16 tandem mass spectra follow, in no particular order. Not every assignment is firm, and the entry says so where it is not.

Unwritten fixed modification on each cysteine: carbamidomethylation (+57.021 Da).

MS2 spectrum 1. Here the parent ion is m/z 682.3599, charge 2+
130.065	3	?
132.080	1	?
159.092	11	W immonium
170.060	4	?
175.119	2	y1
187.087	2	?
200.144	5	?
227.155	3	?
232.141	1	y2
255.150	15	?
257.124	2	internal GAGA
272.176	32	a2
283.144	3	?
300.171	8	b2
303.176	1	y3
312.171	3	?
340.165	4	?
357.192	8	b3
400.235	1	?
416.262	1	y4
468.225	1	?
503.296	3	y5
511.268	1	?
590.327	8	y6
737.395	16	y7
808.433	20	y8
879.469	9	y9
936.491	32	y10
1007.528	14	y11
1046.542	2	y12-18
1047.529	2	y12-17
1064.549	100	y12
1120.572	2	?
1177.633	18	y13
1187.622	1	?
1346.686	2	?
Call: WLGAGAAFSSLAGR (confidence 0.99)
Calculated mass: 1362.7044 Da; Intensity explained: 85%; Backbone bonds with an ion: 13 of 13; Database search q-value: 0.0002; Order not fixed by the main ion series: none

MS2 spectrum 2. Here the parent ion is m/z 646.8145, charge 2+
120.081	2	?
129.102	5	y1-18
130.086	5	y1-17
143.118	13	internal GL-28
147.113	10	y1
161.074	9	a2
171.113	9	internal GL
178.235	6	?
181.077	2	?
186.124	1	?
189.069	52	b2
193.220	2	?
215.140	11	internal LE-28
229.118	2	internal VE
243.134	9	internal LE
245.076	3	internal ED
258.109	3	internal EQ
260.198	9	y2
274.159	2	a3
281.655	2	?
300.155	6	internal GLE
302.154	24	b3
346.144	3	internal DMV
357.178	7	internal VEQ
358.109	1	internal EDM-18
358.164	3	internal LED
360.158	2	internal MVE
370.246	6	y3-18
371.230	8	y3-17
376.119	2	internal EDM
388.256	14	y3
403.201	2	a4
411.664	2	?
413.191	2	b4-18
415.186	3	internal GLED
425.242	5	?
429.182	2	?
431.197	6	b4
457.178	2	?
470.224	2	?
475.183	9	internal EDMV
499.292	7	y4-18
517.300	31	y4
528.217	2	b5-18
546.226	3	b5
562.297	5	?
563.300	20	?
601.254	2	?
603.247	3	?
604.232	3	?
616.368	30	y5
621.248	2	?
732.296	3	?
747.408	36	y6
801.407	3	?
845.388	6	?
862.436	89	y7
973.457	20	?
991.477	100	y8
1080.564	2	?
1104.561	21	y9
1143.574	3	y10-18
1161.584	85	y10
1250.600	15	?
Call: MGLEDMVEQLK (confidence 0.99)
Calculated mass: 1291.6152 Da; Intensity explained: 86%; Backbone bonds with an ion: 10 of 10; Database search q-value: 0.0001; Order not fixed by the main ion series: none

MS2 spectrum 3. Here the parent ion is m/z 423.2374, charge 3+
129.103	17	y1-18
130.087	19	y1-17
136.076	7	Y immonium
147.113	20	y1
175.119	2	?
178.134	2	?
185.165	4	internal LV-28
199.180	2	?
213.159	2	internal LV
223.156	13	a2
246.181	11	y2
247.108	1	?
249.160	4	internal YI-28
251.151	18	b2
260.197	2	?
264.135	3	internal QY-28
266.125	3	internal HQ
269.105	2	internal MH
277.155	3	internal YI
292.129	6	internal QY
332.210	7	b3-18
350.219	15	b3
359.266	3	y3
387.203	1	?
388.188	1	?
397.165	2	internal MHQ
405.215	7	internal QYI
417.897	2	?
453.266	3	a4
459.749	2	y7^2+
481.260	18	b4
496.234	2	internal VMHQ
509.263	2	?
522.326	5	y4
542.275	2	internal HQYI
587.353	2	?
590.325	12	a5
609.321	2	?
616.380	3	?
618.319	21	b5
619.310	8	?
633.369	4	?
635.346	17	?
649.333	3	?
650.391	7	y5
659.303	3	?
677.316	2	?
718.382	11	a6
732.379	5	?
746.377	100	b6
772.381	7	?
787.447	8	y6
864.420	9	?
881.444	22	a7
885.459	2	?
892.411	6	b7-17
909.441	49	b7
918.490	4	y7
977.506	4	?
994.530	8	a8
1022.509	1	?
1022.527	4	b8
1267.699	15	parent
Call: HLVMHQYIVK (confidence 0.99)
Calculated mass: 1266.6907 Da; Intensity explained: 84%; Backbone bonds with an ion: 8 of 9; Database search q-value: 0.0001; Order not fixed by the main ion series: H1-L2

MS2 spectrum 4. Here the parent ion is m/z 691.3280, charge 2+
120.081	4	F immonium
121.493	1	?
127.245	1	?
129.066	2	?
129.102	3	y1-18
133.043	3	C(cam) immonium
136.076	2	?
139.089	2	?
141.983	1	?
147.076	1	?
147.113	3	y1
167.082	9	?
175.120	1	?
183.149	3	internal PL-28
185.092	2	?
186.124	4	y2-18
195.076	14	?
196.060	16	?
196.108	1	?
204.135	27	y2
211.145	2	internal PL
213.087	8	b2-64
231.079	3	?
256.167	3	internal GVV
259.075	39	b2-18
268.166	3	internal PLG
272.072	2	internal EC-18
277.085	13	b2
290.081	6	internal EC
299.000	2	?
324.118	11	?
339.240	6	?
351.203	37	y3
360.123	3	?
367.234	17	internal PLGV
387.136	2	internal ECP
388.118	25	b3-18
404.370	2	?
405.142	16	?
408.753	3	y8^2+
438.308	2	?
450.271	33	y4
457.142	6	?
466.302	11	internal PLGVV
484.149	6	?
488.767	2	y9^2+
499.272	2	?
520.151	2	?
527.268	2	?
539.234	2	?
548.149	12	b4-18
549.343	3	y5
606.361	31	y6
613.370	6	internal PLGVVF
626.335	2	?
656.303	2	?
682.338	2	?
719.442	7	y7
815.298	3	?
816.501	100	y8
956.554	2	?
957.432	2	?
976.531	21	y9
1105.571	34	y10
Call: EM(+15.99)ECPLGVVFGK (confidence 0.99)
Calculated mass: 1380.6418 Da; Intensity explained: 78%; Backbone bonds with an ion: 10 of 11; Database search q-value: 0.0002; Order not fixed by the main ion series: E1-M2

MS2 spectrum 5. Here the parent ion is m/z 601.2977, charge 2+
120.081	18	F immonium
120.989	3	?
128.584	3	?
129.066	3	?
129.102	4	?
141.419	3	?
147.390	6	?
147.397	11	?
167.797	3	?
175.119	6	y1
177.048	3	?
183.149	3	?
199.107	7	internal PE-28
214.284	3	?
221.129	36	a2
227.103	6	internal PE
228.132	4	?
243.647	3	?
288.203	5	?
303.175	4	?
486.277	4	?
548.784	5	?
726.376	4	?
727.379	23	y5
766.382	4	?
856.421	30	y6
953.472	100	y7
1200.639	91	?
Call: TFPEELYFR (confidence 0.98)
Calculated mass: 1200.5815 Da; Intensity explained: 57%; Backbone bonds with an ion: 4 of 8; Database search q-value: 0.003; Order not fixed by the main ion series: T1-F2, E5-F8

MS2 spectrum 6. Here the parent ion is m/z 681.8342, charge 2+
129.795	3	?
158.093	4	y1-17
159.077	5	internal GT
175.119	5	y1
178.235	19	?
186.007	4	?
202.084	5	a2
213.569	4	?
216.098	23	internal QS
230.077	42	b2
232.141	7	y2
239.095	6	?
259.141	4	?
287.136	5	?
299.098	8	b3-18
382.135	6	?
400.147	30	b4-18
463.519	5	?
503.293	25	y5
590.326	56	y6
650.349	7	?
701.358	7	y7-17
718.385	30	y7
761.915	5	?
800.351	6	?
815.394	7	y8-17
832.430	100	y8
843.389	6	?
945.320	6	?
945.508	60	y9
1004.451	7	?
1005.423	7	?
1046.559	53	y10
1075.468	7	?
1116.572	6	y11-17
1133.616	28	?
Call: NDSTLNQSGTLGR (confidence 0.99)
Calculated mass: 1361.6535 Da; Intensity explained: 78%; Backbone bonds with an ion: 9 of 12; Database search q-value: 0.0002; Order not fixed by the main ion series: N1-D2, G9-L11

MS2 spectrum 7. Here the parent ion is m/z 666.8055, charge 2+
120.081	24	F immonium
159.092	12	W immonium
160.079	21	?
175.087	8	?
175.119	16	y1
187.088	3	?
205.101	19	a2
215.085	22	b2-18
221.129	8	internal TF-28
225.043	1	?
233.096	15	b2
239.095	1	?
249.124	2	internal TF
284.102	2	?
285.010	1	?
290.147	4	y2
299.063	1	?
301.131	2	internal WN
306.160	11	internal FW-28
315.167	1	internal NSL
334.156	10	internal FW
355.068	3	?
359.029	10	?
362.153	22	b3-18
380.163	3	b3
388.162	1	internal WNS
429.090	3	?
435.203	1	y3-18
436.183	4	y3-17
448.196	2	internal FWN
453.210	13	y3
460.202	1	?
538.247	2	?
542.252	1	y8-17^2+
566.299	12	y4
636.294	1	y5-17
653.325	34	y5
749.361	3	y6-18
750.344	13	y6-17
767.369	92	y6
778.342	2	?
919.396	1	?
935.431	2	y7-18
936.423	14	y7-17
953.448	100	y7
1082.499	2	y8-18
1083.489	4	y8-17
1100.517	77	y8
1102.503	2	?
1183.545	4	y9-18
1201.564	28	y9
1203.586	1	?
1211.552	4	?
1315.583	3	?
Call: MTFWNSLYDR (confidence 0.99)
Calculated mass: 1331.5969 Da; Intensity explained: 89%; Backbone bonds with an ion: 9 of 9; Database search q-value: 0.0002; Order not fixed by the main ion series: none

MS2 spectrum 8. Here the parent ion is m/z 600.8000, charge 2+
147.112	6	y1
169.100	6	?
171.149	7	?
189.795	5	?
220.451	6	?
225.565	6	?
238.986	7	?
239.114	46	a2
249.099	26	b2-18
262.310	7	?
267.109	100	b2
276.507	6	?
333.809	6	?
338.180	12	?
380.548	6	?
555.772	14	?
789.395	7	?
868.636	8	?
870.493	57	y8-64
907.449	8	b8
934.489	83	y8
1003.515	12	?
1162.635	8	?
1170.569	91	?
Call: HEPSITEIM(+15.99)K (confidence 0.90)
Calculated mass: 1199.5856 Da; Intensity explained: 60%; Backbone bonds with an ion: 3 of 9; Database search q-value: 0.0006; Order not fixed by the main ion series: H1-E2, P3-I8

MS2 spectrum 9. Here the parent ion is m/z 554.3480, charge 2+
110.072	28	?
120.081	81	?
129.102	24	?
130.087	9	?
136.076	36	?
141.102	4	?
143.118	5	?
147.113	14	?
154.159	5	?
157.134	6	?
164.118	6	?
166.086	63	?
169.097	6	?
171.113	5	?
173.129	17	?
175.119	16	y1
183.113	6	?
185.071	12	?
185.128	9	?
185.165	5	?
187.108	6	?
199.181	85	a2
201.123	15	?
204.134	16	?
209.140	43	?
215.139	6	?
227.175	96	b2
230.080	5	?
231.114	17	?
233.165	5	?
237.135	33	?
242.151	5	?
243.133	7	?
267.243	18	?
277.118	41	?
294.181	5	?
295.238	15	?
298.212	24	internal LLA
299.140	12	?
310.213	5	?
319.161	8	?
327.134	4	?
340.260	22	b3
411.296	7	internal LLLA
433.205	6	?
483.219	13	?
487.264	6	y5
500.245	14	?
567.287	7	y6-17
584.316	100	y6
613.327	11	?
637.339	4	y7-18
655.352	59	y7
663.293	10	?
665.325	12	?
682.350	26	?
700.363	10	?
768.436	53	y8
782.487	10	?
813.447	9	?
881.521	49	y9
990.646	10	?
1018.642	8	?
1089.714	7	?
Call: LLLLAPGTGPR (confidence 0.99)
Calculated mass: 1106.6812 Da; Intensity explained: 41%; Backbone bonds with an ion: 6 of 10; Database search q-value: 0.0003; Order not fixed by the main ion series: G7-P10

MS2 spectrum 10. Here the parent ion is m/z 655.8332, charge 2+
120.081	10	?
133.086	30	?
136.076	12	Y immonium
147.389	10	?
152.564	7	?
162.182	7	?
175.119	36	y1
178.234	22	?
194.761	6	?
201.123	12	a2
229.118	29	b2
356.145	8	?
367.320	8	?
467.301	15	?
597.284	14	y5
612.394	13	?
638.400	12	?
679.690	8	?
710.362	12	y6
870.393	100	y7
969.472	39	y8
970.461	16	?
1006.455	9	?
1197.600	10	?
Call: IDIVCLAGYMR (confidence 0.99)
Calculated mass: 1309.6523 Da; Intensity explained: 57%; Backbone bonds with an ion: 6 of 10; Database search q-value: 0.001; Order not fixed by the main ion series: I1-D2, A7-M10

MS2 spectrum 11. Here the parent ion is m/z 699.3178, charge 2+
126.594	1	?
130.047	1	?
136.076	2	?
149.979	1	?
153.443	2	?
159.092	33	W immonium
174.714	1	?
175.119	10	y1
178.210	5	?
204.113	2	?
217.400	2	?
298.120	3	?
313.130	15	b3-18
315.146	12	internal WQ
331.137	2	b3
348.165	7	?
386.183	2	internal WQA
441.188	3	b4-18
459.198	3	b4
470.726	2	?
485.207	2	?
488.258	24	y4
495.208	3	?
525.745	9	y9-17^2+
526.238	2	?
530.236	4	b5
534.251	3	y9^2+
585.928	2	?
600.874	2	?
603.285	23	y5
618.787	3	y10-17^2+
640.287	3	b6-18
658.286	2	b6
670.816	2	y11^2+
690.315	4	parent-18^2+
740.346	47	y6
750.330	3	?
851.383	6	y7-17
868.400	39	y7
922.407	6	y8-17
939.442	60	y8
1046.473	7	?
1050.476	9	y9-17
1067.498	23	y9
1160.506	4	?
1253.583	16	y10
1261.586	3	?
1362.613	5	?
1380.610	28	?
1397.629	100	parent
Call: GSWQAQHDANQR (confidence 0.99)
Calculated mass: 1396.6232 Da; Intensity explained: 84%; Backbone bonds with an ion: 9 of 11; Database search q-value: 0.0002; Order not fixed by the main ion series: A9-Q11

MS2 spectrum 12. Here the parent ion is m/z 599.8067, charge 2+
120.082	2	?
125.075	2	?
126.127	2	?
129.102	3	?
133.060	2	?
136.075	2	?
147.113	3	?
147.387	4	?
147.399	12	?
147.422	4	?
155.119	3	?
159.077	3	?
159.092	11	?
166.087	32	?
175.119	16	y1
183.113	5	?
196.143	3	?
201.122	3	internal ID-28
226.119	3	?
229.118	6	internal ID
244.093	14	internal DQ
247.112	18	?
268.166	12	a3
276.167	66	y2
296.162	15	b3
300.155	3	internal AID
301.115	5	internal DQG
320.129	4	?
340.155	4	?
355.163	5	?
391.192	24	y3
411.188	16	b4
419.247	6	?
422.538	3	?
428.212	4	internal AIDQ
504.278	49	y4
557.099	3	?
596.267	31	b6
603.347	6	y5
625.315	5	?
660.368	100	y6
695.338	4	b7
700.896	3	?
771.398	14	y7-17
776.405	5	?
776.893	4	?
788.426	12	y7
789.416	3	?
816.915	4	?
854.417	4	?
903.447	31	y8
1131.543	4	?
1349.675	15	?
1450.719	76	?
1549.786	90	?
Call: (-17.03)-QAIDQGVIDTR (confidence 0.99)
Calculated mass: 1197.5990 Da; Intensity explained: 55%; Backbone bonds with an ion: 8 of 10; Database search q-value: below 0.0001; Order not fixed by the main ion series: Q1-I3

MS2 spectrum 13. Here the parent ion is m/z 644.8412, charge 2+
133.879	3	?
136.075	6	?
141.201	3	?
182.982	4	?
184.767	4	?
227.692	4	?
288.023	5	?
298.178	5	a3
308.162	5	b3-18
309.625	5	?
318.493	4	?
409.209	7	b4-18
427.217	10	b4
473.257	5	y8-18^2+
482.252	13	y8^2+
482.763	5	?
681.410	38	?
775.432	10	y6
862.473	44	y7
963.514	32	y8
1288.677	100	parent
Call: (-17.03)-QTITSETIERK (confidence 0.90)
Calculated mass: 1287.6670 Da; Intensity explained: 74%; Backbone bonds with an ion: 3 of 10; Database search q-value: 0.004; Order not fixed by the main ion series: Q1-I3, E6-K11

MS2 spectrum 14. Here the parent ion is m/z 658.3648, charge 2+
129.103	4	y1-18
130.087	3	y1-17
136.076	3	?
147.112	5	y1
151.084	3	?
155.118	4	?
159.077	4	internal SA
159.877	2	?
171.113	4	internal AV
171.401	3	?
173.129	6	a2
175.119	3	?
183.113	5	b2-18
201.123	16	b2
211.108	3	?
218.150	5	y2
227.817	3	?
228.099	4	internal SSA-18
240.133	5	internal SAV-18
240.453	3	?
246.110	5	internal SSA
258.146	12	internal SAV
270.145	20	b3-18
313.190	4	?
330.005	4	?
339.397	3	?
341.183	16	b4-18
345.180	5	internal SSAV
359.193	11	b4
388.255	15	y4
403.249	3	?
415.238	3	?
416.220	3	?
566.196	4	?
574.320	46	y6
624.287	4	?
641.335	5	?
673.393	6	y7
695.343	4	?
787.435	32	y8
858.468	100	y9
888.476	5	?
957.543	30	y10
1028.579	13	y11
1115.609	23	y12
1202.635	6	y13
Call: LSSAVANVGEGLAK (confidence 0.99)
Calculated mass: 1314.7143 Da; Intensity explained: 85%; Backbone bonds with an ion: 11 of 13; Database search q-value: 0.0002; Order not fixed by the main ion series: G9-E10, G11-L12

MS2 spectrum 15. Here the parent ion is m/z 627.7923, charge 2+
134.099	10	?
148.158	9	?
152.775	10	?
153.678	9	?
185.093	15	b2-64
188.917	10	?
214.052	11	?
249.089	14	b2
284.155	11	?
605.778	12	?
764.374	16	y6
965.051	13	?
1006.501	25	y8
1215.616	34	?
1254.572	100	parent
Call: TM(+15.99)ELYSHTTR (confidence 0.60)

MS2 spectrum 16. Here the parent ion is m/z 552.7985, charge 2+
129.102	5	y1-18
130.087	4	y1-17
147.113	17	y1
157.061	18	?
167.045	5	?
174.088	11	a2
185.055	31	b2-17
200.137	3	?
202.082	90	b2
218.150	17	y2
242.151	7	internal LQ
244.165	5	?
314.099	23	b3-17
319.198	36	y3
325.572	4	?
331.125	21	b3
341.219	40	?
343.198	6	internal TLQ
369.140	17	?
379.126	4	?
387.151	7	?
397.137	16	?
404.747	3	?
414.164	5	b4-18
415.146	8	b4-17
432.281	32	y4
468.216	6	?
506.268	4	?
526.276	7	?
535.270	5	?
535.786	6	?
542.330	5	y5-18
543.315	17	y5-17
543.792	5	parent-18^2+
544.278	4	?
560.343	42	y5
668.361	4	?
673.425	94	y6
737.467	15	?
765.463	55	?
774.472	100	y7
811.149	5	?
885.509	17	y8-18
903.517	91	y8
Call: SNETLQLTAK (confidence 0.99)
Calculated mass: 1103.5823 Da; Intensity explained: 75%; Backbone bonds with an ion: 8 of 9; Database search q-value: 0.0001; Order not fixed by the main ion series: S1-N2

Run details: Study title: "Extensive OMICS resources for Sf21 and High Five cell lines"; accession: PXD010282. Species listed for the study: Spodoptera frugiperda and Trichoplusia ni. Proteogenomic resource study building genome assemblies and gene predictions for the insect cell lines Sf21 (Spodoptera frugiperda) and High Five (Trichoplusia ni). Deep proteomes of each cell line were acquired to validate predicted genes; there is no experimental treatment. Digested with trypsin. Multiply charged fragments may be listed at their singly charged m/z, since the data were charge-deconvoluted.